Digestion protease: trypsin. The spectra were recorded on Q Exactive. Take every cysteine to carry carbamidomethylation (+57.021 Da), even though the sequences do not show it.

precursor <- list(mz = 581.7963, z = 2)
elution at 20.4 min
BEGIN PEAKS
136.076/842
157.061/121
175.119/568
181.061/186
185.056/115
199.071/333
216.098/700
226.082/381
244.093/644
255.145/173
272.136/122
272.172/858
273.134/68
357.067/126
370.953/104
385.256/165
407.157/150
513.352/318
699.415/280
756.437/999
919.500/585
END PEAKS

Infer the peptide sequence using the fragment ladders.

From precursor m/z 581.7963 and charge 2+, the neutral mass comes to 1161.578 Da.

y series, read from the C-terminus, beginning at water plus a proton (19.018):
y1 175.119: +156.101 = R
y2 272.172: +97.053 = P
y3 385.256: +113.084 = L/I
y4 513.352: +128.096 = K
y? 699.415: +186.063 = a gap that fits W, or A + D, or E + G (order open)
y? 756.437: +57.022 = G
y? 919.500: +163.063 = Y
Beyond the last y ion, up to the whole peptide (MH+): 243.09 = a gap that fits D + Q, or E + N, or G + W (order open)

b ions, from the N-terminus, starting at a proton (1.007):
b2 244.093: +243.086 = a gap that fits D + Q, or E + N, or G + W (order open)
b3 407.157: +163.064 = Y

Reading, N- to C-terminus: <243.086>YG<186.063>KLPR (unresolved stretches are given as masses). Any L could be I.

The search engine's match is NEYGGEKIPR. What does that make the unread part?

243.086: NE, 243.086 by calculation
186.063: GE, 186.064 by calculation
The whole peptide comes to 1161.578 Da, against 1161.578 measured.

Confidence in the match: 0.99
Annotated peaks: 756.437 is y7, 272.172 is y2, 136.076 is imm Y, 216.098 is a2, 244.093 is b2, 919.500 is y8, 175.119 is y1, 226.082 is b2-H2O, 513.352 is y4, 699.415 is y6, 255.145 is y2-NH3, 385.256 is y3, 407.157 is b3